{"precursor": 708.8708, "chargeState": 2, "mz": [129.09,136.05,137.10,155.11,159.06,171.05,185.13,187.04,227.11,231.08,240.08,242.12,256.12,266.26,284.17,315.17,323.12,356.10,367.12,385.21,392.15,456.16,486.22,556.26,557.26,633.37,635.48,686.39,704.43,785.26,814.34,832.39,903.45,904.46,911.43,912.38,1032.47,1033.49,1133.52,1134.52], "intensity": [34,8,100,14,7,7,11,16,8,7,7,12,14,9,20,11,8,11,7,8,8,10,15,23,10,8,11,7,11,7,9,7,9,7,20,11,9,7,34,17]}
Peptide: FK(+8.01)TEAQAFTETK(+8.01)
ID confidence: very high, 99%
Molecular formula: C51[13C]12H97N11[15N]4O21 | Backbone bonds with an ion: 8 of 11
Matched peaks: 137.10 is y1-H2O, 155.11 is y1, 256.12 is y2 or a2, 266.26 is b2-H2O, 284.17 is b2, 385.21 is y3 or b3, 486.22 is y4, 633.37 is y5, 635.48 is y11²⁺, 686.39 is y6-H2O, 704.43 is y6, 814.34 is y7-H2O, 832.39 is y7, 903.45 is y8, 1032.47 is y9 or b9, 1133.52 is y10, 1134.52 is y10+i

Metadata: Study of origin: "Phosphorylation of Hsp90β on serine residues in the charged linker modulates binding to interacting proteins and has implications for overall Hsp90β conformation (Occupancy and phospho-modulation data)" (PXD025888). Sample origin: Homo sapiens. The mass spectrometer used for acquisition was Orbitrap Fusion. Fragments were measured at unit resolution, so match them within 0.5 m/z.